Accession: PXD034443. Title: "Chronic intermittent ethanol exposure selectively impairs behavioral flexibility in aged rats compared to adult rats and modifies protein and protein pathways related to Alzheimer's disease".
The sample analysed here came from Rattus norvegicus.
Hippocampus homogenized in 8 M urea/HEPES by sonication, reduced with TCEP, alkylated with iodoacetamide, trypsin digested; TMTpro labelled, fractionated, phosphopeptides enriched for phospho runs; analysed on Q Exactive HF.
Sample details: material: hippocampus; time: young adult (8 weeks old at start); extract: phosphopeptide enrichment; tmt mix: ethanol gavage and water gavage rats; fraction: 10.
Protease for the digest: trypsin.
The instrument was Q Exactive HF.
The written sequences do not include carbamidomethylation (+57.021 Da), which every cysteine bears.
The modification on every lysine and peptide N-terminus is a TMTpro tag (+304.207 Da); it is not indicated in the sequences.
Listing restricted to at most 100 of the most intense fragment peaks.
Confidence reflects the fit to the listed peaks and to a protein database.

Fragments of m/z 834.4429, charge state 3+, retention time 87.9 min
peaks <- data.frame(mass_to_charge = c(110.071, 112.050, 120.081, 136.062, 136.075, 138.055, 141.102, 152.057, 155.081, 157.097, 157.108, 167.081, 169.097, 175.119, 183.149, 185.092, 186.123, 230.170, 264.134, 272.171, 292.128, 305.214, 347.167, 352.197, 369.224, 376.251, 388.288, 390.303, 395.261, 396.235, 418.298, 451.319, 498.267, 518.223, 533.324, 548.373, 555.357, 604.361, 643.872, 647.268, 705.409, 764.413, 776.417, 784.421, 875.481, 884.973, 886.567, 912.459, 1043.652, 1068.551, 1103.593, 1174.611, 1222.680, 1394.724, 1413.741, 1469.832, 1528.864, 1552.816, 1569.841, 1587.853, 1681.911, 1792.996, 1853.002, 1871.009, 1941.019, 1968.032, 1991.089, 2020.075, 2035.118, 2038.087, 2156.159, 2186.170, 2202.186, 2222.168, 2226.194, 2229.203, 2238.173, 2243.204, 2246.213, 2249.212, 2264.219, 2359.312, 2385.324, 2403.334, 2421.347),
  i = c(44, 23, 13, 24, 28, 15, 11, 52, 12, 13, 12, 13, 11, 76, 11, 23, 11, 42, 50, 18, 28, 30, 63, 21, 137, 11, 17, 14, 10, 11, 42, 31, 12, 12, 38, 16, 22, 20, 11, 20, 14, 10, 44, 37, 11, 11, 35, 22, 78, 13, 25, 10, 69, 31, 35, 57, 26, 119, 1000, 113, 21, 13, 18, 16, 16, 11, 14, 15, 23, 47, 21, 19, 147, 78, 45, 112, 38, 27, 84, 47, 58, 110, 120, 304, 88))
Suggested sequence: LN[Deamidated]AT[Phospho]TSLEQDKIEPPR
Match probability: 90%
Modified residues: deamidation on N2 and phosphorylation on T4
Share of listed intensity explained: 14%
Cleavages seen: 10 of 15
Protein match: Wolframin ER transmembrane glycoprotein (Wfs1, E9PT53)
Protein positions: 80-95
Fragment assignments:
- y1-H2O, 157.108
- y1, 175.119
- y2, 272.171
- cleaved tag, 305.214
- y3-NH3, 352.197
- y3, 369.224
- a1, 390.303
- b1, 418.298
- y4, 498.267
- b2, 533.324
- b3, 604.361
- y8 2+, 643.872
- b6-H3PO4, 875.481
- y6, 1043.652
- y10, 1528.864
- b11-H3PO4, 1792.996
- y14-H3PO4, 1871.009
- b13-H3PO4, 2035.118